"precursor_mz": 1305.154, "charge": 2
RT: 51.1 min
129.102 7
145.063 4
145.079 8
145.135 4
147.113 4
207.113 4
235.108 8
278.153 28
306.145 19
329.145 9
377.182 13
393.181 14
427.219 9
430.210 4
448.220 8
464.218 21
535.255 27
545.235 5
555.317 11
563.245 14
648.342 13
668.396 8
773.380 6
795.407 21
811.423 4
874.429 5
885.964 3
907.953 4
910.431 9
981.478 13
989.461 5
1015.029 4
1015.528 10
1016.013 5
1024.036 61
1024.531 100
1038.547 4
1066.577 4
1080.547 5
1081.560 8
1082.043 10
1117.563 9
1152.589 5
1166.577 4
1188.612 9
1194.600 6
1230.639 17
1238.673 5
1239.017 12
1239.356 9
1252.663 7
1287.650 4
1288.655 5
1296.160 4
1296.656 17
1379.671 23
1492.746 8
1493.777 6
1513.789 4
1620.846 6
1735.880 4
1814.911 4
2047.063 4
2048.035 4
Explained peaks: 129.10: y1-H2O | 147.11: y1 | 207.11: a2 | 235.11: b2 | 278.15: y2 | 306.15: b3 | 329.15: AAAD internal | 377.18: b4 | 393.18: y3 | 427.22: DPLT internal | 430.21: b5-H2O | 448.22: b5 | 464.22: y4 | 535.26: y5 | 545.24: b6-H2O | 555.32: PLTDK internal | 563.25: b6 | 648.34: y6 | 668.40: PLTDKI internal | 773.38: b8 | 795.41: y7 | 874.43: b9 | 907.95: b18++ | 910.43: y8 | 981.48: y9 | 989.46: b10 | 1015.03: y19-H2O++ | 1015.53: y19-NH3++ | 1024.04: y19++ | 1024.53: y19++ isotope | 1080.55: y10 | 1081.56: y20++ | 1117.56: b11 | 1152.59: y22++ | 1166.58: b23++ | 1194.60: y11 | 1230.64: b12 | 1287.65: b13 | 1288.66: b13 isotope | 1296.16: precursor-H2O++ | 1296.66: precursor-NH3++ | 1379.67: y13 | 1492.75: y14 | 1620.85: y15 | 1735.88: y16 | 1814.91: b18 | 2047.06: y19
Putative peptide: SFAAADPLTDKIGQNVADFLAADMK
Est. probability: 99%
Could also be: none in contention
Elemental formula: C115H181N29O38S | Calculated monoisotopic mass: 2608.2843 Da | Share of listed intensity explained: 85% | Bond coverage: 22 of 24 | Protein's organism: Akkermansia muciniphila | Precursor neutral mass: 2608.293 Da

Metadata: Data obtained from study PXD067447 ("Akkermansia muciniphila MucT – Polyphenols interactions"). This sample is of Akkermansia muciniphila ATCC BAA-835 origin. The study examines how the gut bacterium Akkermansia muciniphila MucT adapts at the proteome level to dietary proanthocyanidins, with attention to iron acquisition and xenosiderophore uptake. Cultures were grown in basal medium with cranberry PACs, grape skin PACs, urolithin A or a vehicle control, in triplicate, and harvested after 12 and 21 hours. Experimental condition: strain: MucT (ATCC BAA-835); material: cells; medium: basal medium; treatment: vehicle control; time: 12 h. Protease for the digest: trypsin. The mass spectrometer used was Orbitrap Exploris 480, with HCD as the fragmentation method.